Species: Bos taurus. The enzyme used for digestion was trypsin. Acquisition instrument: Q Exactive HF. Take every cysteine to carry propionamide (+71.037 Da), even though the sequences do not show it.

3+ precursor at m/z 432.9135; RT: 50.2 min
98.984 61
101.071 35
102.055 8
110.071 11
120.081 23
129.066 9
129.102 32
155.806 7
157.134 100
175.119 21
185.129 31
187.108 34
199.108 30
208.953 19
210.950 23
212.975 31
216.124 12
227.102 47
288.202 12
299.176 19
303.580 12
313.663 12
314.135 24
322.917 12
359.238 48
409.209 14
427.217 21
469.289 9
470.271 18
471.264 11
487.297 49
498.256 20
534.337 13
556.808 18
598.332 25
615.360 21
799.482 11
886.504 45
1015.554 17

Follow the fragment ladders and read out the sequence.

The 3+ precursor at m/z 432.9135 corresponds to a neutral mass of 1295.719 Da.

y series, read from the C-terminus, starting from water plus a proton (19.018):
y1 175.119: +156.101 = R
y2 288.202: +113.083 = L/I
y3 359.238: +71.036 = A
y4 487.297: +128.059 = Q
y5 615.360: +128.063 = Q
y7 799.482: +184.122 = tentatively A + L/I, order unknown
y8 886.504: +87.022 = S
y9 1015.554: +129.050 = E
How far from the last y ion to MH+? 281.17 = an open gap

In the b series, reading runs from the N-terminus and begins at a proton (1.007):
b2 185.129: +184.122 = tentatively A + L/I, order unknown
b 498.256: +313.127 = an open gap

Between the cleavages of b 185.129 and y 1015.554, by the precursor mass: 97.05 = P

These steps get as far as [184.122]PES[184.122]QQALR, leaving the gaps open. Leu and Ile weigh the same, so both are written L.

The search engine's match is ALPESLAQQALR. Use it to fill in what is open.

Gap 184.122 -> AL (184.121)
Gap 184.122 -> LA (184.121)
Peptide mass: 1295.720 Da (calculated).

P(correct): 0.99
Peak identities: {"immonium Q": 101.071, "immonium E": 102.055, "a2": 157.134, "y1": 175.119, "b2": 185.129, "internal PE-CO": 199.108, "internal PE": 227.102, "y2": 288.202, "internal PES": 314.135, "y3": 359.238, "internal LPES": 427.217, "y4-H2O": 469.289, "y4-NH3": 470.271, "y4": 487.297, "b5": 498.256, "y10++": 556.808, "y5-NH3": 598.332, "y5": 615.360, "y7": 799.482, "y8": 886.504, "y9": 1015.554}